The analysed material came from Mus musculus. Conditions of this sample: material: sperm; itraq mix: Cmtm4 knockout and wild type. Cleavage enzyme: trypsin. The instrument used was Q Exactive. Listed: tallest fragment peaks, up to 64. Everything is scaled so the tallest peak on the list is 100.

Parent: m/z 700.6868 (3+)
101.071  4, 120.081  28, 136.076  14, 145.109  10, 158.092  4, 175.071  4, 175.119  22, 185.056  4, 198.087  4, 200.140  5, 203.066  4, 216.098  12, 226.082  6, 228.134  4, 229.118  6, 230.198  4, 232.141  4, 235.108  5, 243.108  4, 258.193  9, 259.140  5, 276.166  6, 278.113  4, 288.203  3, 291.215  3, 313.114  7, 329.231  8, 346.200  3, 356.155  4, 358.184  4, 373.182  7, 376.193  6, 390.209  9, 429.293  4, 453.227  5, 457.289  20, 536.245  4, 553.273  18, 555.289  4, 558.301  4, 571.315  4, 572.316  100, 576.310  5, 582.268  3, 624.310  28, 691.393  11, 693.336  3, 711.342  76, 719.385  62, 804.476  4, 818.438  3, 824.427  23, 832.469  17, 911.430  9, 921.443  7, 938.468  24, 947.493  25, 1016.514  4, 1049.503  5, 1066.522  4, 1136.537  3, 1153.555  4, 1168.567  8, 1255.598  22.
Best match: (itraq4)-LAQDFLDSQNLSAYNTR
Estimated confidence: confident
Modified residues: an iTRAQ 4-plex tag on the N-terminus
Mass error: -0.9 ppm
Intensity explained: 86%
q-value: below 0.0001
Order taken from the database: none
Peak labels: 101.07 (immonium Q) | 120.08 (immonium F) | 136.08 (immonium Y) | 145.11 (whole tag) | 158.09 (y1-NH3) | 175.07 (internal DS-CO) | 175.12 (y1) | 185.06 (internal DS-H2O) | 198.09 (internal SQ-H2O) | 200.14 (internal NL-CO) | 203.07 (internal DS) | 216.10 (internal SQ) | 228.13 (internal NL) | 229.12 (internal LD) | 230.20 (a1) | 235.11 (internal AY) | 243.11 (internal QN) | 258.19 (b1) | 259.14 (y2-NH3) | 276.17 (y2) | 278.11 (internal YN) | 329.23 (b2) | 373.18 (y3-NH3) | 390.21 (y3) | 429.29 (a3) | 457.29 (b3) | 536.25 (y4-NH3) | 553.27 (y4) | 555.29 (b4-NH3) | 572.32 (b4) | 624.31 (y5) | 691.39 (a5) | 693.34 (y6-H2O) | 711.34 (y6) | 719.39 (b5) | 804.48 (a6) | 824.43 (y7) | 832.47 (b6) | 921.44 (y8-NH3) | 938.47 (y8) | 947.49 (b7) | 1016.51 (b8-H2O) | 1049.50 (y9-NH3) | 1066.52 (y9) | 1136.54 (y10-NH3) | 1153.56 (y10)